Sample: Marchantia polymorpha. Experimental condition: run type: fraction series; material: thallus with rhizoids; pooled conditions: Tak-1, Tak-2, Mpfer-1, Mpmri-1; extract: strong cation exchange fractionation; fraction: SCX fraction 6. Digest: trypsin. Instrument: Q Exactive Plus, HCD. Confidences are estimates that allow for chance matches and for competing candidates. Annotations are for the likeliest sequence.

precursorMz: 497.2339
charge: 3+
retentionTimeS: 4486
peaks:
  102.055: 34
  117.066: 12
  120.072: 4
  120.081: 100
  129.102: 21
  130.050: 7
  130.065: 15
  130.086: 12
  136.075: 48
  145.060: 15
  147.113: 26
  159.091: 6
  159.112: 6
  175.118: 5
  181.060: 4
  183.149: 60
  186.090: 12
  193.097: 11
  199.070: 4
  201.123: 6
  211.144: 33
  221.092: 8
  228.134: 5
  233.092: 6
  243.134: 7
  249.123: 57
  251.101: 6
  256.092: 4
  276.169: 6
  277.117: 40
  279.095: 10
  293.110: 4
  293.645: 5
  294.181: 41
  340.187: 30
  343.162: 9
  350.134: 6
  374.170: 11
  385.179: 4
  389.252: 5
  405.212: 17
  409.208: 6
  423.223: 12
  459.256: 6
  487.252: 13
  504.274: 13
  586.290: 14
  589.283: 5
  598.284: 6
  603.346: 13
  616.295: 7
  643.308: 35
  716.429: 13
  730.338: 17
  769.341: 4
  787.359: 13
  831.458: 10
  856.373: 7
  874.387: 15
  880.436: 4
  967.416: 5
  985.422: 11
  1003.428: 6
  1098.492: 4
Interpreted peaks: 147.113 is y1+ +K; 294.181 is y2+ +F; 423.223 is y3+ +E; 586.290 is y4+ +Y; 293.645 is y4++; 643.308 is y5+ +G; 730.338 is y6+ +S; 787.359 is y7+ +G; 874.387 is y8+ +S; 1003.428 is y9+ +E; 277.117 is b2+ +FE; 374.170 is b3+ +P; 487.252 is b4+ +L; 616.295 is b5+ +E; 129.102 is y1-H2O+; 130.086 is y1-NH3+; 276.169 is y2-H2O+; 405.212 is y3-H2O+; 769.341 is y7-H2O+; 385.179 is y7-H2O++; 856.373 is y8-H2O+; 985.422 is y9-H2O+; 598.284 is b5-H2O+; 249.123 is a2+; 459.256 is a4+; 117.066 is SG-CO internal; 145.060 is SG internal; 183.149 is PL-CO internal; 193.097 is GY-CO internal; 211.144 is PL internal; 221.092 is GY internal; 243.134 is LE internal; 293.110 is YE internal; 340.187 is EPL internal; 350.134 is GYE internal; 102.055 is E immonium; 120.081 is F immonium; 136.075 is Y immonium
Best candidate: FEPLESGSGYEFK, secure
Calculated monoisotopic mass: 1488.6773 Da
Bonds covered: 11 of 12
Protein: Elongation factor G, chloroplastic (AXG93_4577s1040, A0A176W5Y1)
Position in protein: 606-618
Observed mass: 1488.680 Da
Residues whose order the peaks leave open: F1-E2
Further peaks fit a co-eluting peptide: YDLVDLTR, charge 2, m/z 497.76; its peaks: 175.118 is y1+; 279.095 is b2+; 389.252 is y3+; 504.274 is y4+; 603.346 is y5+; 716.429 is y6+; 831.458 is y7+